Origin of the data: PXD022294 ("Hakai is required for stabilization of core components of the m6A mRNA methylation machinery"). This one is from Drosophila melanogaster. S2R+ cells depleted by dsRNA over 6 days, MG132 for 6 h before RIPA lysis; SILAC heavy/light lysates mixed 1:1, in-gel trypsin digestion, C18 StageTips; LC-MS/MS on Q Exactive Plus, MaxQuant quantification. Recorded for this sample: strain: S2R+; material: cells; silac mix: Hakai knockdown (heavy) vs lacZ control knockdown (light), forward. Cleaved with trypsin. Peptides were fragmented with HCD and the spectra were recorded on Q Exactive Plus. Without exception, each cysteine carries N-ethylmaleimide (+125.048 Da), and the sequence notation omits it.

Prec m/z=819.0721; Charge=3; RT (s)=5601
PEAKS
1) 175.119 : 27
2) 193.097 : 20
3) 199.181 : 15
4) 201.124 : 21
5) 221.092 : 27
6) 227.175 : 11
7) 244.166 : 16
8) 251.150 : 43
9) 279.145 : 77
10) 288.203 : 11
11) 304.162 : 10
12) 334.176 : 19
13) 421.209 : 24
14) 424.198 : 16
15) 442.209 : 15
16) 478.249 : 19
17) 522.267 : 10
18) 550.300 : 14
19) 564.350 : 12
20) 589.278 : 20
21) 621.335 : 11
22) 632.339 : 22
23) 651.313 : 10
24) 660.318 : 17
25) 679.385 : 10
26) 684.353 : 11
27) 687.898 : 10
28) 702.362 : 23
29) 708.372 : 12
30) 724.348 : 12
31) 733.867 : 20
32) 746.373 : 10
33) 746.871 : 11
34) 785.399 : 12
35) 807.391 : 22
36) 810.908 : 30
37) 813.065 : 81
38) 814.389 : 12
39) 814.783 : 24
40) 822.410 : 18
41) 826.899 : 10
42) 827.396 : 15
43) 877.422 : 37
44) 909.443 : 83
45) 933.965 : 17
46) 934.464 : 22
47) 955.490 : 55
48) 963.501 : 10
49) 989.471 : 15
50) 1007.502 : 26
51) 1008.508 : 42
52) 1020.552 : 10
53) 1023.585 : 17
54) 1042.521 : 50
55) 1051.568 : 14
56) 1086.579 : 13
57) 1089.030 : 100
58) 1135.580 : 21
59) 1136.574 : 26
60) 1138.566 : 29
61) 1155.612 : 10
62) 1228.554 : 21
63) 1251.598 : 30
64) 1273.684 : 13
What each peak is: y1 175.12, y2 304.16, y4 550.30, y5 621.34, y6 708.37, y7 822.41, y8 909.44, y9 1008.51, y10 1136.57, y11 1251.60, y13 2+ 733.87, y15 2+ 826.90, y16 2+ 877.42, y17 2+ 933.97, y18 2+ 1007.50, y19 2+ 1089.03, y20 2+ 1138.57, b2 279.15, b3 442.21, b4 589.28, b5 702.36, b8 989.47, b11 2+ 660.32, b12 2+ 724.35, b3-H2O 424.20, b5-H2O 684.35, b6-H2O 785.40, b11-H2O 2+ 651.31, a2 251.15, precursor-H2O 3+ 813.07, y15 2+ isotope 827.40, y17 2+ isotope 934.46
What it could be: {"[Acetyl]-HVYFITGESKDQVSNSAFVER": "moderate, 80%", "anything else": "very low, 20%"}